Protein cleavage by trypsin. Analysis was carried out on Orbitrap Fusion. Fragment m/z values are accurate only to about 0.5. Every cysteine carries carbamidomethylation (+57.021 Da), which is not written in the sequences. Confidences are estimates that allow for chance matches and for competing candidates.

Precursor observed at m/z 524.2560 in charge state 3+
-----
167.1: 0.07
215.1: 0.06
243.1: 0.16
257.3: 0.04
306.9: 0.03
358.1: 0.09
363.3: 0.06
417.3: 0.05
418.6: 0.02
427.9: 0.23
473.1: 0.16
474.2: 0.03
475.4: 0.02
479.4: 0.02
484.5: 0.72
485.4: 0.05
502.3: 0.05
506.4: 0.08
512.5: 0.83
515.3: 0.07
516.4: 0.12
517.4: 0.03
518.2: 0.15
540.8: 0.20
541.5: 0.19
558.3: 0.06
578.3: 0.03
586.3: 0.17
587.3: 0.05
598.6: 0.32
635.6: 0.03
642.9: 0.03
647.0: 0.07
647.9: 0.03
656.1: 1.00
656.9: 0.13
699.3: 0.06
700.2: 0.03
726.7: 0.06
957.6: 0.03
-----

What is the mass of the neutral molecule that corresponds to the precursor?
1569.746 Da [(m/z − 1.00728) × 3].

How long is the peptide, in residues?
14 residues in total.

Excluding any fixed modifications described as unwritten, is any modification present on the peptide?
No, none.

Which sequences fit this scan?
EMDDLLELVGGSHR (0.99)

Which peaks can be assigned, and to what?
{"y(5)^2": 257.3, "y(6)^2 +V": 306.9, "y(7)^2 +L": 363.3, "y(8)^2 +E": 427.9, "y(9)^2 +L": 484.5, "y(10)^2 +L": 540.8, "y(11)^2 +D": 598.6, "y(12)^2 +D": 656.1, "b(10)^2": 558.3, "b(2)-H2O": 243.1, "b(3)-H2O": 358.1, "b(4)-H2O": 473.1, "b(5)-H2O": 586.3, "parent-H2O^3": 518.2, "b(4)-H2O+i": 474.2, "b(5)-H2O+i": 587.3}

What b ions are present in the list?
b10.

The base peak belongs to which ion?
It is y(12)^2 at m/z 656.1: the last 12 residues (DDLLELVGGSHR), charge 2+.